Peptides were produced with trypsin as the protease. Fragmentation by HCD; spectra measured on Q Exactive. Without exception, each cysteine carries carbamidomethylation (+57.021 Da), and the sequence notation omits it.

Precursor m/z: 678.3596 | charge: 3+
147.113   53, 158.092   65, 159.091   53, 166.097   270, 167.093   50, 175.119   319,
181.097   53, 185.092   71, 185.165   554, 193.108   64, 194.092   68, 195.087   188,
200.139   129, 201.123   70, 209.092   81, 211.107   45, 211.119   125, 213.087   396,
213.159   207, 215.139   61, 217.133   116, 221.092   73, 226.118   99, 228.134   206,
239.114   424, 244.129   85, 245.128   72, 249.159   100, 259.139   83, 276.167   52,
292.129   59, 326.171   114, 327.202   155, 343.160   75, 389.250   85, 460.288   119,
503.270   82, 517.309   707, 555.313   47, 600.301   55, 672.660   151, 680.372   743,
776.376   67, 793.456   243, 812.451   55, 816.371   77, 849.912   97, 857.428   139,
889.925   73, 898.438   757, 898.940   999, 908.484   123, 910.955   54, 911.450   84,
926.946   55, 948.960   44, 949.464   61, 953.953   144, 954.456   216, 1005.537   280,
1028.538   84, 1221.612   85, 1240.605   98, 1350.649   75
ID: VINLDKESEPDIYGAITR [0.99]
Molecular formula: C89H145N23O31
Precursor mass error: +4.6 ppm
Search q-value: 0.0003
Observed mass: 2032.057 Da
Residues whose order the peaks leave open: V1-I2, L4-D5, S8-E9
Peaks accounted for: 158.092 -> y1-NH3; 175.119 -> y1; 185.092 -> internal-PD-CO; 185.165 -> a2; 200.139 -> internal-IN-CO; 213.087 -> internal-PD; 213.159 -> b2; 215.139 -> internal-IT; 221.092 -> internal-YG; 228.134 -> internal-IN; 244.129 -> internal-DK; 259.139 -> y2-NH3; 276.167 -> y2; 292.129 -> internal-YGA; 326.171 -> internal-PDI; 327.202 -> b3; 343.160 -> internal-NLD; 389.250 -> y3; 460.288 -> y4; 503.270 -> y9^2; 517.309 -> y5; 555.313 -> b5; 680.372 -> y6; 793.456 -> y7; 812.451 -> b7; 908.484 -> y8; 910.955 -> y16^2; 911.450 -> y16^2 13C; 1005.537 -> y9; 1221.612 -> y11; 1240.605 -> b11; 1350.649 -> y12